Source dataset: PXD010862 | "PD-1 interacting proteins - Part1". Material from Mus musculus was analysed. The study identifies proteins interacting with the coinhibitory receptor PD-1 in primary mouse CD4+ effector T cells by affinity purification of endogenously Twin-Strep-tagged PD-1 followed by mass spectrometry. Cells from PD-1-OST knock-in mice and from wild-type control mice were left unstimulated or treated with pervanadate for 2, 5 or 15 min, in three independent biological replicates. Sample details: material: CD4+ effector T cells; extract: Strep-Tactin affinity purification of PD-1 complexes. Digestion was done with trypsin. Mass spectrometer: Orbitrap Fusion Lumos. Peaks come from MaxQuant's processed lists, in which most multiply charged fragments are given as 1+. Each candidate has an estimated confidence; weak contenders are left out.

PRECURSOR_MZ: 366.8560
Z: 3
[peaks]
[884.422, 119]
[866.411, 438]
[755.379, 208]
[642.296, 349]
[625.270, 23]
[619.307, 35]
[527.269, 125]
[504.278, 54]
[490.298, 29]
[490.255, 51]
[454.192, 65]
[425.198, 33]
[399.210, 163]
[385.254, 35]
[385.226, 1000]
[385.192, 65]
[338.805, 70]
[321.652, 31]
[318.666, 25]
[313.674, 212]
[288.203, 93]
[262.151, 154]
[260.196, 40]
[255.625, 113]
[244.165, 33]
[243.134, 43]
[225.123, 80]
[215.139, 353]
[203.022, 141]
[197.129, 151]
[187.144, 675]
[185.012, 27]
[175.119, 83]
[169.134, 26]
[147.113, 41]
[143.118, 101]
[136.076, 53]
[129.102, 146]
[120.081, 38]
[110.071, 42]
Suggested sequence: TLELN[Deamidated]QHSR (confident)
Formula: C45H75N15O17 | Precursor mass error: -0.3 ppm | Bond coverage: 7 of 8 | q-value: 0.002 | From protein: Acetyl-CoA carboxylase 1 (Acaca, Q5SWU9) | Position in protein: 10-18 | Species: Mus musculus | Observed mass: 1097.546 Da | Residues the ladder does not order: T1-L2
Ions assigned: 110.071 Imm-H; 175.119 y1; 187.144 a2; 197.129 b2-H2O; 215.139 b2; 225.123 int. LE-H2O; 243.134 int. LE; 255.625 y4-NH3++; 262.151 y2; 321.652 y5++; 399.210 y3; 490.255 y8-H2O++; 527.269 y4; 625.270 y5-NH3; 642.296 y5; 755.379 y6; 866.411 y7-H2O; 884.422 y7